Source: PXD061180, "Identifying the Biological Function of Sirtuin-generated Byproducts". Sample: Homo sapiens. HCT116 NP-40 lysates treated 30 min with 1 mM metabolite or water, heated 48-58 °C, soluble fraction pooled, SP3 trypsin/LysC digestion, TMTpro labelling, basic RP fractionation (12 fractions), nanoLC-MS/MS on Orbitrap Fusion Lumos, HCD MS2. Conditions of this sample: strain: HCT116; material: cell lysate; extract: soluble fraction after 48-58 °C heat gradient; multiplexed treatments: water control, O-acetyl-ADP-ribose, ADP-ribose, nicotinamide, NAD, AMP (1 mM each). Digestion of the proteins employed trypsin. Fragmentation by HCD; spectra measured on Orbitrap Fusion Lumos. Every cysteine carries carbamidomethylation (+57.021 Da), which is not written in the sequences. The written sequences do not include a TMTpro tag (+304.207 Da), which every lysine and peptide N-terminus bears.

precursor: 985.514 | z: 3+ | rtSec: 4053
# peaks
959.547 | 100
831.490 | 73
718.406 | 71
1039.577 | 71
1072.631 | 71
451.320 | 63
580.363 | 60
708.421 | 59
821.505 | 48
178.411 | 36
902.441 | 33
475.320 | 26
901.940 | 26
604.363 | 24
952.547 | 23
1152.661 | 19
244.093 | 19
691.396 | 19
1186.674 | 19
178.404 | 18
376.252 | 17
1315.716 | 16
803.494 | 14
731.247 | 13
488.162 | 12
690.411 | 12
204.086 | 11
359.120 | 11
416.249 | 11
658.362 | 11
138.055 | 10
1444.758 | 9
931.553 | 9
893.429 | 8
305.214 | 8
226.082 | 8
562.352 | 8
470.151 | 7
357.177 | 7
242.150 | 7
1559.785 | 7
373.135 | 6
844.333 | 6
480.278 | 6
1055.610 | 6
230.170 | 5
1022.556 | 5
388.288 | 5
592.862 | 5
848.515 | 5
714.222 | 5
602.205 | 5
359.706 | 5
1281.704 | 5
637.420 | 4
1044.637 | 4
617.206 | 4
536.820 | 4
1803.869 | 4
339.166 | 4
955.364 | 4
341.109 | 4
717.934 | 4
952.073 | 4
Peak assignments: 451.320 is y1 +K, 580.363 is y2 +E, 708.421 is y3 +Q, 821.505 is y4 +L, 952.547 is y5 +M, 1039.577 is y6 +S, 1152.661 is y7 +I, 1281.704 is y8 +E, 376.252 is b1 +A, 475.320 is b2 +V, 604.363 is b3 +E, 718.406 is b4 +N, 831.490 is b5 +I, 959.547 is b6 +Q, 1072.631 is b7 +I, 1186.674 is b8 +N, 1315.716 is b9 +E, 1444.758 is b10 +E, 1559.785 is b11 +D, 562.352 is y2-H2O, 690.411 is y3-H2O, 691.396 is y3-NH3, 803.494 is y4-H2O, 1022.556 is y6-NH3, 1055.610 is b7-NH3, 931.553 is a6, 1044.637 is a7, 226.082 is int. EN-H2O, 242.150 is int. IQ, 244.093 is int. EN, 339.166 is int. ENI-H2O, 341.109 is int. EDN-H2O, 357.177 is int. ENI, 359.120 is int. EDN, 373.135 is int. NEE, 488.162 is int. NEED, 305.214 is whole tag
Best hit: AVENIQINEEDNEISMLQEK - confident
Elemental formula: C113[13C]14H210N28[15N]4O45S
Bonds covered: 19 of 19
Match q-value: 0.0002
Source protein: Kit ligand (KITLG, P21583)
Protein's organism: Homo sapiens
Order not shown by the fragments: none